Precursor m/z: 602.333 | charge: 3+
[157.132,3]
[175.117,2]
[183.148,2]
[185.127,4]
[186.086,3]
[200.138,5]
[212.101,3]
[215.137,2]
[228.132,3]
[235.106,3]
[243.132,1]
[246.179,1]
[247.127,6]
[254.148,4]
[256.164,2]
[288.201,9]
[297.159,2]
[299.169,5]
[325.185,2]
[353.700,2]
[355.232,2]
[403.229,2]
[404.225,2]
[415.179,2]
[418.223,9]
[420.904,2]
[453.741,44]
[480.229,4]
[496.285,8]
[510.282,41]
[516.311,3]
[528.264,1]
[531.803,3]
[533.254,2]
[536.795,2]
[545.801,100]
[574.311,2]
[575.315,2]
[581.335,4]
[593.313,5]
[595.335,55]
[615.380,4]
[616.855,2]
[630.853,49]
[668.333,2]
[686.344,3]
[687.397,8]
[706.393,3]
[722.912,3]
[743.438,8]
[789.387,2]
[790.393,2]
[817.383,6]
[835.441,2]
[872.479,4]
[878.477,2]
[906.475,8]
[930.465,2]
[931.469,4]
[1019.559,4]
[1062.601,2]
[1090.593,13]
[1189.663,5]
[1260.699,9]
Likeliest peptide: DRAHILEALAVALANID (0.99)
Mods: none
Calculated mass: 1803.9843 Da
Backbone bonds with an ion: 12 of 16
Specificity: one end was not made by the enzyme
Residues whose order the peaks leave open: D1-H4, I16-D17
Fragment matches: 157.132 -> int. AL-CO, 185.127 -> int. AL, 186.086 -> int. AN, 200.138 -> int. NI-CO, 215.137 -> int. LE-CO, 228.132 -> int. NI, 243.132 -> int. LE, 247.127 -> y2, 256.164 -> int. ALA, 297.159 -> b5++, 299.169 -> int. LAN, 353.700 -> b6++, 355.232 -> int. ALAV, 415.179 -> y4-NH3, 418.223 -> b7++, 453.741 -> b8++, 480.229 -> b4, 510.282 -> b9++, 528.264 -> y5-NH3, 536.795 -> b10-H2O++, 545.801 -> b10++, 593.313 -> b5, 595.335 -> b11++, 630.853 -> b12++, 687.397 -> b13++, 706.393 -> b6, 722.912 -> b14++, 835.441 -> b7, 878.477 -> a8, 906.475 -> b8, 1019.559 -> b9, 1062.601 -> a10, 1090.593 -> b10, 1189.663 -> b11, 1260.699 -> b12

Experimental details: The digest was prepared with trypsin. Data were collected with HCD fragmentation on Orbitrap Fusion Lumos.